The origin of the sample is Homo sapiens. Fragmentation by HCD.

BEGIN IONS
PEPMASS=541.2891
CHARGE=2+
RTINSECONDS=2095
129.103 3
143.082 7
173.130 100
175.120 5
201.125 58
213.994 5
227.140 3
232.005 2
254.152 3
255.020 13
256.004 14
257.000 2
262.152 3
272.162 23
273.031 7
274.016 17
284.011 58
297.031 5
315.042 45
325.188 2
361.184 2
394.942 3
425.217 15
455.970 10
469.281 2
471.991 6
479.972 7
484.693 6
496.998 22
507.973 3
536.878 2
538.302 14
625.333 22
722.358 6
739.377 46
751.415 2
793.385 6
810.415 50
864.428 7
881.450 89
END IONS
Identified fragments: 175.120 -> y1 | 262.152 -> y2 | 425.217 -> y3 | 538.302 -> y4 | 625.333 -> y5 | 739.377 -> y6 | 810.415 -> y7 | 881.450 -> y8 | 201.125 -> b2 | 272.162 -> b3 | 722.358 -> y6-17 | 361.184 -> y6-18^2+ | 793.385 -> y7-17 | 864.428 -> y8-17 | 254.152 -> b3-18 | 325.188 -> b4-18 | 173.130 -> a2 | 143.082 -> internal AA
Proposed sequence: SLAANSLYSR
Certainty: confident, 99%
Next best: none in contention
Share of listed intensity explained: 66%
Protein match: Toll-like receptor 5 (TLR5, O60602)
Position in protein: 202-211
Neutral mass: 1080.564 Da
Order not fixed by the main ion series: S1-L2